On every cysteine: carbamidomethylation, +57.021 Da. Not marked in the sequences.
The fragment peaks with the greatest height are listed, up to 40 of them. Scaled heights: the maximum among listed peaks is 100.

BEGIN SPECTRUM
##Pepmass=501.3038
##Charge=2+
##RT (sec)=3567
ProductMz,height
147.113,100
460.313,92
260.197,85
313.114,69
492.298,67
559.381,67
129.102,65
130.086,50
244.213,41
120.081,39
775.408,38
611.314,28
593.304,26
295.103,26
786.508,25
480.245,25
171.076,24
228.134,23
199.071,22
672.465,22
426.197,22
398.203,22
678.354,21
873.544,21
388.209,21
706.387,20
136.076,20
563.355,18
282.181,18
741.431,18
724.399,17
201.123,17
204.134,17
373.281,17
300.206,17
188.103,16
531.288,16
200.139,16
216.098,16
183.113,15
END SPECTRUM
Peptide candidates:
1. QSNLVSILK | 99%
Modifications: none
Chemical formula: C44H80N12O14
Error: +1.3 ppm
Bond coverage: 8 of 8
Protein: Rap-GAP domain-containing protein (EHI_138990, B1N3Q0)
Position in protein: 323-331
Protein's organism: Entamoeba histolytica
Observed mass: 1000.593 Da
Stretches of unproven order: none
Marked peaks:
147.11: y1
260.20: y2
373.28: y3
460.31: y4
559.38: y5
672.47: y6
786.51: y7
873.54: y8
216.10: b2
129.10: y1-H2O
130.09: y1-NH3
199.07: b2-NH3
313.11: b3-NH3
426.20: b4-NH3
611.31: b6-H2O
724.40: b7-H2O
188.10: a2
492.30: precursor-H2O++
183.11: SI-H2O internal
201.12: SI internal
Likely interfering peptide: AGVPFLNER, 2+, precursor 501.77. Ions: b3 228.13, y4 531.29, y5 678.35, y6 775.41

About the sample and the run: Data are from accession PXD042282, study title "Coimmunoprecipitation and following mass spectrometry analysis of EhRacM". The specimen is from Entamoeba histolytica HM-1:IMSS. Experimental condition: strain: HM-1:IMSS; material: trophozoites; genotype: empty vector (pEhEx-HA mock); treatment: DSP crosslinking; medium: BIS medium; extract: anti-HA co-immunoprecipitation eluate. Digestion enzyme: trypsin. The mass spectrometer was Orbitrap Fusion Lumos.